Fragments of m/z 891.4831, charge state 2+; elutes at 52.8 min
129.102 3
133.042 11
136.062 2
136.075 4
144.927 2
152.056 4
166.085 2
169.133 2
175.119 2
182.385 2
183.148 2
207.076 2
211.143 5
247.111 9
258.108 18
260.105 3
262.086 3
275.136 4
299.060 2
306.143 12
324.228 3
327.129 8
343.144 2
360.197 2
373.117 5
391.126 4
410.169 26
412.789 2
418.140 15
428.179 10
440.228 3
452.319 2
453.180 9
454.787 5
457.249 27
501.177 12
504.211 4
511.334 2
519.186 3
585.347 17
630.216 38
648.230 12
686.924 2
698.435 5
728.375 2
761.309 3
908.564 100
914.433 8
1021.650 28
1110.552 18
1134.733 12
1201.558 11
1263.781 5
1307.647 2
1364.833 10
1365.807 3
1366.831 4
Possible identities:
#1 (carb)-DVC(cam)TELLPLIKPQGR (firm)
PTMs: carbamylation on the N-terminus and carbamidomethylation on C3 | Calculated monoisotopic mass: 1780.9506 Da | Precursor neutral mass: 1780.952 Da
Fragment assignments: 175.12 = y1 | 360.20 = y3 | 457.25 = y4 | 585.35 = y5 | 698.44 = y6 | 908.56 = y8 | 454.79 = y8^2 | 1021.65 = y9 | 511.33 = y9^2 | 1134.73 = y10 | 1263.78 = y11 | 1364.83 = y12 | 258.11 = b2 | 418.14 = b3 | 519.19 = b4 | 648.23 = b5 | 761.31 = b6 | 440.23 = y4-17 | 501.18 = b4-18 | 630.22 = b5-18 | 183.15 = int(LP-28) | 211.14 = int(LP) | 260.11 = int(VC(cam)) | 262.09 = int(C(cam)T) | 324.23 = int(LLP) | 373.12 = int(C(cam)TE-18) | 391.13 = int(C(cam)TE) | 504.21 = int(C(cam)TEL) | 133.04 = imm C(cam)

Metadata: Species sampled: Homo sapiens. Conditions of this sample: material: lung tissue; clinical group: adjacent non-tumor lung; method: label-free LC-MS/MS, Q Exactive, basic reversed-phase fractionation; fraction: bRPLC fraction 05. The proteins were cleaved with trypsin. Peptide fragmentation: HCD.